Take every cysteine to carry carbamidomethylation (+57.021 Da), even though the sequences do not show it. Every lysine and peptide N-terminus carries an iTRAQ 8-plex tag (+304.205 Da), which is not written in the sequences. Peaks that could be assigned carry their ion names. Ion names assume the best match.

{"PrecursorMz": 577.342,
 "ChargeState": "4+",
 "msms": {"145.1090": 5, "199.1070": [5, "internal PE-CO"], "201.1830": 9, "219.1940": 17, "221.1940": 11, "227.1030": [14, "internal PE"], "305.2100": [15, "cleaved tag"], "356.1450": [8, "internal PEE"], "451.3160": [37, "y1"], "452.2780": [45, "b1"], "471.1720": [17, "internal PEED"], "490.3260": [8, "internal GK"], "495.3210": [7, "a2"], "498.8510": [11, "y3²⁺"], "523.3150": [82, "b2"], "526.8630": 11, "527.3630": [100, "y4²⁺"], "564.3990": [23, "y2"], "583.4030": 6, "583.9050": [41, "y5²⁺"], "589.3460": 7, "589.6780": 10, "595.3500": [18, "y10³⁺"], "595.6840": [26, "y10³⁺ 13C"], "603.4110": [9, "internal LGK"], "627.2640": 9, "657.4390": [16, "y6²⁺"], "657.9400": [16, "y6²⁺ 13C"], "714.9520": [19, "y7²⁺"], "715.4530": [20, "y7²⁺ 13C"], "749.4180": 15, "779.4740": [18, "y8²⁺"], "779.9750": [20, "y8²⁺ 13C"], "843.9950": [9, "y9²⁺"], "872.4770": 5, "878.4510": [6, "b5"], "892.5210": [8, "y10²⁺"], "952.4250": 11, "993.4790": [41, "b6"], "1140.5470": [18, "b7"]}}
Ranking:
- FAPEEDFLGKLK (0.99)
Modifications: only the fixed ones | Formula: C87[13C]21H172N23[15N]3O28 | Theoretical neutral mass: 2305.3450 Da | Bonds covered: 11 of 11 | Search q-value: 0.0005 | Taxon: Phaeodactylum tricornutum | Residues the ladder does not order: none

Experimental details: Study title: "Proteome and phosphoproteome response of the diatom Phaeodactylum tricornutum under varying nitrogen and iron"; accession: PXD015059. The biological source of the sample is Phaeodactylum tricornutum. Proteolysis was carried out with trypsin. Analysis was carried out on LTQ Orbitrap Velos.